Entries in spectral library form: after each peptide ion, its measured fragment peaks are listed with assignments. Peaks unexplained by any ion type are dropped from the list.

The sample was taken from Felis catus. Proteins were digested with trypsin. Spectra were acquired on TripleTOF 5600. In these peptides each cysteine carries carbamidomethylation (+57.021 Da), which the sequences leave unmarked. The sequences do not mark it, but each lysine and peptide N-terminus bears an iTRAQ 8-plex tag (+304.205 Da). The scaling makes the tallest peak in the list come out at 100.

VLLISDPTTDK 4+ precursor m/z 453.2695
305.211	36	tag ion
340.256	5	internal LLI
376.280	13	a1
404.282	100	b1
451.314	63	y1
489.361	14	a2
517.360	67	b2
566.342	11	y2
602.460	8	a3
630.449	28	b3
667.390	15	y3
768.452	6	y4
865.493	8	y5
945.581	3	b6
Certainty: 0.99

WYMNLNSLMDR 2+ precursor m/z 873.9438
159.090	20	immonium W
175.118	100	y1
463.291	39	a1
491.287	52	b1
626.359	23	a2
654.346	29	b2
735.340	19	y6
785.395	19	b3
865.422	18	parent-NH3++
899.452	15	b4
962.461	16	y8
1093.516	46	y9
1126.574	18	b6
1256.581	63	y10
Certainty: 0.90